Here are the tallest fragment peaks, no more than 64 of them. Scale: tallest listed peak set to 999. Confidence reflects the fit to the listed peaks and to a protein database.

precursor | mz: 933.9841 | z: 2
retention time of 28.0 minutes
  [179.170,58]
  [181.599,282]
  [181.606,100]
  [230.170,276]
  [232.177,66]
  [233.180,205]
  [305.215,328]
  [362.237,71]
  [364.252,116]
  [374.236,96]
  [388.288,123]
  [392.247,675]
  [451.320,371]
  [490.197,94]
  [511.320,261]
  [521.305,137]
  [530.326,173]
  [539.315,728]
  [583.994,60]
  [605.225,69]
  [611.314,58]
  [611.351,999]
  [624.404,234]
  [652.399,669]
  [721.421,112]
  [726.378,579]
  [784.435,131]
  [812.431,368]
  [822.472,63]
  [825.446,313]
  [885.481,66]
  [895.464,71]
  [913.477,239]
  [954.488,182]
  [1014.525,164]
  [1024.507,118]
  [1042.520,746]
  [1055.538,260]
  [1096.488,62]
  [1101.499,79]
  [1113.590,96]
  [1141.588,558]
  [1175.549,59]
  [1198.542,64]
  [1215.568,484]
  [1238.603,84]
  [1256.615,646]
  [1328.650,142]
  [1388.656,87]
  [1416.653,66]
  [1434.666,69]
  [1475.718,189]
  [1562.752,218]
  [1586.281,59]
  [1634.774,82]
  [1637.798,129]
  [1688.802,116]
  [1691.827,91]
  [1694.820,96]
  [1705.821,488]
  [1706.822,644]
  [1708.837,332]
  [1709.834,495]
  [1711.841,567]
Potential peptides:
  (+304.21)-SFIC(+57.02)TEVDC(+57.02)K(+304.21): firm
Chemical formula: C68[13C]14H133N15[15N]4O25S2; Precursor error: +1.3 ppm; Explained intensity: 66%; Source protein: Fermitin family homolog 2 (Fermt2, Q8CIB5); Location: 635-644; Neutral mass: 1865.954 Da
Explained peaks:
- 611.351: y2
- 1042.520: b6
- 539.315: b2
- 392.247: b1
- 652.399: b3
- 1256.615: b8
- 726.378: y3
- 1141.588: b7
- 1215.568: y7
- 451.320: y1
- 812.431: b4
- 305.215: intact tag
- 825.446: y4
- 511.320: a2
- 1055.538: y6
- 913.477: b5
- 624.404: a3
- 1475.718: y9
- 954.488: y5
- 1014.525: a6
- 1328.650: y8
- 521.305: b2-H2O
- 784.435: a4
- 1024.507: b6-H2O
- 364.252: a1
- 1113.590: a7
- 490.197: internal C(+57.02)TEV
- 1388.656: a9
- 1238.603: b8-H2O
- 895.464: b5-H2O
- 1416.653: b9
- 885.481: a5
- 1198.542: y7-NH3

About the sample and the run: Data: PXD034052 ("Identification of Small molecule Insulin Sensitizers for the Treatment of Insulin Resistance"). The biological material was derived from Mus musculus. Sample details: multiplex: pooled TMTpro-16plex channels of mixed experimental conditions. Enzymatic digestion was performed using trypsin. Fragmentation: HCD; instrument: Orbitrap Eclipse.